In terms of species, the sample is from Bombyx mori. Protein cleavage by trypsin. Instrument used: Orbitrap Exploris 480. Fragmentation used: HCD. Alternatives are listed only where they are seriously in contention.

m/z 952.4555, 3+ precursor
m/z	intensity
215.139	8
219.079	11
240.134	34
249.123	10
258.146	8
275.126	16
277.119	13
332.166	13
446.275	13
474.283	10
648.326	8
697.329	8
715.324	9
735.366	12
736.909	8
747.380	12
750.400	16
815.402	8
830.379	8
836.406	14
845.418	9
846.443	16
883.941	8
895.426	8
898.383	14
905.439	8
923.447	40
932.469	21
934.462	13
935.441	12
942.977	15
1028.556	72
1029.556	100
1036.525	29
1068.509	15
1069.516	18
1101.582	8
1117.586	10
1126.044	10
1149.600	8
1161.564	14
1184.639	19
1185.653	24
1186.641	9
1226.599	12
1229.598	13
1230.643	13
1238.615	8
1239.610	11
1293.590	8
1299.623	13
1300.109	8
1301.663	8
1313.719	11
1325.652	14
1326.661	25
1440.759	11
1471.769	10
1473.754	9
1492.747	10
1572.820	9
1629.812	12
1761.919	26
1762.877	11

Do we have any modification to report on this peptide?
The answer is no.

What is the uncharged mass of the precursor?
It is 2854.345 Da, since (m/z − 1.00728) × 3 gives that value.

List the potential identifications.
GTVFEASWNPHHDDLLLSTSSDATVR [99%]

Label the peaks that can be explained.
240.134 b3-H2O, 258.146 b3, 446.275 y4, 648.326 y6, 735.366 y7, 815.402 y15++, 836.406 y8, 883.941 y16++, 905.439 y9-H2O, 923.447 y9, 932.469 y17++, 1036.525 y10, 1126.044 y20++, 1149.600 y11, 1161.564 y21++, 1299.623 y23++, 1492.747 y14, 1629.812 y15

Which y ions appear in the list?
y4, y6, y7, y8, y9, y10, y11, y14, y15, y16, y17, y20, y21 and y23.

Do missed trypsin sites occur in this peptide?
Zero.

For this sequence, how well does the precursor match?
We calculate m/z 952.4580, so the error is -2.6 ppm.

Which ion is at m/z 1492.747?
The ion at m/z 1492.747 is y14, corresponding to the last 14 residues (DDLLLSTSSDATVR), charge 1+.